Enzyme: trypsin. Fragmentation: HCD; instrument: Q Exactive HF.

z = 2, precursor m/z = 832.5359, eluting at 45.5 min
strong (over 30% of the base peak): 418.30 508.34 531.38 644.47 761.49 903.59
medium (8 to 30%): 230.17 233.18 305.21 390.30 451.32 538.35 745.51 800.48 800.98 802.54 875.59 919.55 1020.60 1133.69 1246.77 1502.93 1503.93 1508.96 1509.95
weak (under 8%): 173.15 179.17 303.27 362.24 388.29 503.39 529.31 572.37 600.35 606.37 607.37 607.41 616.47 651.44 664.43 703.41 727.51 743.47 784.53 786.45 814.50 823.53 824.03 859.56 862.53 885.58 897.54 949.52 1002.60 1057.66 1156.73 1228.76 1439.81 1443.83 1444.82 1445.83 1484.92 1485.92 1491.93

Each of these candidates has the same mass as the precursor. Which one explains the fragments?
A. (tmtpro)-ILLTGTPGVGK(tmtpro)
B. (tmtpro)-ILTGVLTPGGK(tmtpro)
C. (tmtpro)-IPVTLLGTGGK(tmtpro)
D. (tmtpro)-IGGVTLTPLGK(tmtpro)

Best fit: A
Series b and y, matched ions: 18 for A, 7 for B, 5 for C and 5 for D.

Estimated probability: 0.99
Fragment ions: 761.49 [y_5], 418.30 [b_1], 531.38 [b_2], 508.34 [y_2], 644.47 [b_3], 903.59 [b_6], 305.21 [cleaved tag], 390.30 [a_1], 451.32 [y_1], 1020.60 [y_8], 919.55 [y_7], 745.51 [b_4], 802.54 [b_5], 1246.77 [y_10], 1133.69 [y_9], 875.59 [a_6], 607.41 [y_3], 862.53 [y_6], 1156.73 [b_9], 664.43 [y_4], 616.47 [a_3], 885.58 [b_6-H2O], 824.03 [parent-H2O^2 M+1], 823.53 [parent-H2O^2], 1057.66 [b_8], 784.53 [b_5-H2O], 503.39 [a_2], 727.51 [b_4-H2O], 1228.76 [y_10-H2O], 1002.60 [y_8-H2O]